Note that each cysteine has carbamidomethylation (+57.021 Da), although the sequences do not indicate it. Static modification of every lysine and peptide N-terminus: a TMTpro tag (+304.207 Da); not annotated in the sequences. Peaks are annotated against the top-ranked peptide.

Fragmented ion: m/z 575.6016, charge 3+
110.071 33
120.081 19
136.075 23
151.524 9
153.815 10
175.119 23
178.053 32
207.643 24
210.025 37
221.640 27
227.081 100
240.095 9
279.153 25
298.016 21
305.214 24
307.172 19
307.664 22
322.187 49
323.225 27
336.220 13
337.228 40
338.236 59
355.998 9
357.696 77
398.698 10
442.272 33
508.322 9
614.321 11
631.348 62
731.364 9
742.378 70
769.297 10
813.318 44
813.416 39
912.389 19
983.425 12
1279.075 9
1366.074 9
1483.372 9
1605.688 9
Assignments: {"Imm-H": 110.071, "Imm-F": 120.081, "y1+": 175.119, "b1++": 221.640, "b2++": 279.153, "whole tag": 305.214, "b3++": 307.664, "y2+": 322.187, "b5-NH3++": 398.698, "b1+": 442.272, "b3+": 614.321, "b4+": 742.378, "y6+": 813.318, "b5+": 813.416, "y7+": 912.389, "y8+": 983.425}
Candidate peptides: {"HDGQAVTCDDFR": 0.99}
Formula: C65[13C]7H110N20[15N]2O25S | Calculated mass: 1723.7909 Da | Backbone bonds with an ion: 8 of 11 | Neutral mass: 1723.783 Da

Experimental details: Digested with trypsin. Measurements were performed with Orbitrap Exploris 480 as the instrument. Fragment peaks have been charge-reduced to 1+ wherever their charge could be determined.